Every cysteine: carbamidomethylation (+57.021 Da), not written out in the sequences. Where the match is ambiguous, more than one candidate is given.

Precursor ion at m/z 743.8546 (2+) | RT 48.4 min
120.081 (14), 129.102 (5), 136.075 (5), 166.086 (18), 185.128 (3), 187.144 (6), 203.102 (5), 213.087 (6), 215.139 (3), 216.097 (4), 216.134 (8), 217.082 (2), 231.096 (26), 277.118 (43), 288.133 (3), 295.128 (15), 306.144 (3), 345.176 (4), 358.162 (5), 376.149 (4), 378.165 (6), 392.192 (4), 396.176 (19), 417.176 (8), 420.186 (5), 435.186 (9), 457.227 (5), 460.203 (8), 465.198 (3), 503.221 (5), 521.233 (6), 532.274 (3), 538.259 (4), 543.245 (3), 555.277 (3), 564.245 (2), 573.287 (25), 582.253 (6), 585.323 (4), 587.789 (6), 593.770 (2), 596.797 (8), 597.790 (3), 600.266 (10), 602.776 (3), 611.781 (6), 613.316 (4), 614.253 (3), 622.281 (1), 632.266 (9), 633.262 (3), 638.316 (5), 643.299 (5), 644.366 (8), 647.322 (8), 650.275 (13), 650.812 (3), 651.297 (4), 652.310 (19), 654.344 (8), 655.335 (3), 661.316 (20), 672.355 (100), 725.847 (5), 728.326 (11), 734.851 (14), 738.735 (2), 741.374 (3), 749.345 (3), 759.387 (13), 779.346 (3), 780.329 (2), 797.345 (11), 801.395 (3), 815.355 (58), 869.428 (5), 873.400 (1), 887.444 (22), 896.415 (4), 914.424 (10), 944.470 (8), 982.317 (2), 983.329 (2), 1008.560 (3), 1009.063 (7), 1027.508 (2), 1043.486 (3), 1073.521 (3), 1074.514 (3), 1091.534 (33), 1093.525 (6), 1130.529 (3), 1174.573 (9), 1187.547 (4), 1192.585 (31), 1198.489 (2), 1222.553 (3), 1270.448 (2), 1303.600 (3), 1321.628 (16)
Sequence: SKEDLVSQGFTEF
Probability correct: 99%
Also possible: none in contention
Elemental formula: C66H99N15O24
Precursor mass error: -2.8 ppm
Matched intensity: 76%
Cleavages seen: 11 of 12
Source protein: Ubiquitin thioesterase OTUB1 (OTUB1, Q96FW1)
Residues: 121-133
Taxon: Homo sapiens
Residues whose order the peaks leave open: S1-K2
Fragment annotation: 120.08 (F immonium); 166.09 (y1); 203.10 (int TE-CO); 213.09 (int TE-H2O); 216.10 (int SQ); 216.13 (b2); 231.10 (int TE); 277.12 (y2-H2O); 288.13 (int GFT-H2O); 295.13 (y2); 306.14 (int GFT); 345.18 (b3); 358.16 (int EDL); 378.17 (y3-H2O); 396.18 (y3); 420.19 (int SQGF); 435.19 (int GFTE); 457.23 (int EDLV); 460.20 (b4); 543.25 (y4); 555.28 (b5-H2O); 573.29 (b5); 582.25 (y5-H2O); 587.79 (b11-H2O 2+); 596.80 (b11 2+); 600.27 (y5); 652.31 (b12-H2O 2+); 654.34 (b6-H2O); 655.34 (b6-NH3); 661.32 (b12 2+); 672.36 (b6); 728.33 (y6); 734.85 (prec-H2O 2+); 741.37 (b7-H2O); 759.39 (b7); 797.35 (y7-H2O); 815.36 (y7); 869.43 (b8-H2O); 887.44 (b8); 896.42 (y8-H2O); 914.42 (y8); 944.47 (b9); 1027.51 (y9); 1073.52 (b10-H2O); 1074.51 (b10-NH3); 1091.53 (b10); 1174.57 (b11-H2O); 1192.59 (b11); 1321.63 (b12)

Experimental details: The sample derives from Homo sapiens. Precursors were fragmented using HCD.